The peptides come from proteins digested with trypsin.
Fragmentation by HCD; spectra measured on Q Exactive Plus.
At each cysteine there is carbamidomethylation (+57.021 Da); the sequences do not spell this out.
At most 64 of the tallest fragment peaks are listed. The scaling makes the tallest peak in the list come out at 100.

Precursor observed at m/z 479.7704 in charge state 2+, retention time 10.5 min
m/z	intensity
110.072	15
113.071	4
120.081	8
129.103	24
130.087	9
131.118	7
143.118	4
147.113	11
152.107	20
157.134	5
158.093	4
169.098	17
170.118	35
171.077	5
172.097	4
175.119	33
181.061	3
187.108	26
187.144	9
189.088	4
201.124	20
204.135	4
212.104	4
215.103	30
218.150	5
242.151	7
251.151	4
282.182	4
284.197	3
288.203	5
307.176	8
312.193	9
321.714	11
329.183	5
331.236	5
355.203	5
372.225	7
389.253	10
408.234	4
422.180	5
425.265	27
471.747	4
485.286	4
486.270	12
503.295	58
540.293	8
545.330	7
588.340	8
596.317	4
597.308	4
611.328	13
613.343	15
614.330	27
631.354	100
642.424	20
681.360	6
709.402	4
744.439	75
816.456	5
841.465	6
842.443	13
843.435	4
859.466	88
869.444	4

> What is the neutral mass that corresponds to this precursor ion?
M = (m/z − 1.00728) × 2 = 957.526 Da.

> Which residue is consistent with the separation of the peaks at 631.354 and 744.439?
A residue mass of 113.084, that of leucine or isoleucine (L/I), matches the observed gap of 113.085.

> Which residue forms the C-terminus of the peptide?
Residue: arginine (R).

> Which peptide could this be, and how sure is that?
#1 VDIQNK[+86.0368]R (confidence 90%)

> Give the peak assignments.
y1 = 175.12, y2 = 389.25, y3 = 503.30, y4 = 631.35, y5 = 744.44, y6 = 859.47, b2 = 215.10, y1-17 = 158.09, y2-17 = 372.23, y3-18 = 485.29, y3-17 = 486.27, y4-18 = 613.34, y4-17 = 614.33, y6-17 = 842.44, a2 = 187.11, internal-IQ = 242.15, internal-NK[+86.0368] = 329.18

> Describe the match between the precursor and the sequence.
Calculation gives m/z 479.7694, hence an error of +2.0 ppm.

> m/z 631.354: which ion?
m/z 631.354 is identified as y4, representing the last 4 residues (QNKR), charge 1+.